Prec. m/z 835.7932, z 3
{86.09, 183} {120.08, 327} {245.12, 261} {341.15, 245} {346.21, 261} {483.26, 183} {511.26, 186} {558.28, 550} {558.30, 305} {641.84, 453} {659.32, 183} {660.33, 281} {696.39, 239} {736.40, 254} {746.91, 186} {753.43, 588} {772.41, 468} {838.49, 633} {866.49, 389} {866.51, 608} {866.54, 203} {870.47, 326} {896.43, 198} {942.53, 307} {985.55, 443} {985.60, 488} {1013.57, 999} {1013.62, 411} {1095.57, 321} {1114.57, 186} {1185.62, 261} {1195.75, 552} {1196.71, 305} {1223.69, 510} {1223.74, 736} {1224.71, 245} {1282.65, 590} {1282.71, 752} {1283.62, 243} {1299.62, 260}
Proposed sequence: ERPISLGIFPLPAGDGLLTPDAQK
Confidence: probable
Also possible: nothing close
Modifications: none | Formula: C114H185N29O34 | Protein match: C-Jun-amino-terminal kinase-interacting protein 4 (SPAG9, O60271)
Ions assigned: y(3) at 346.21 | y(7) at 772.41 | y(9) at 942.53 | y(11) at 1114.57 | y(12) at 1185.62 | y(13) at 1282.65 | y(13)++ at 641.84 | y(15)++ at 746.91 | b(6) at 696.39 | b(7) at 753.43 | b(8) at 866.51 | b(9) at 1013.57 | b(11) at 1223.69 | b(7)-NH3 at 736.40 | int PAGD at 341.15 | int PAGDGL at 511.26

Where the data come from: The biological source of the sample is Homo sapiens. The proteins were cleaved with trypsin. Data acquired on TripleTOF 5600.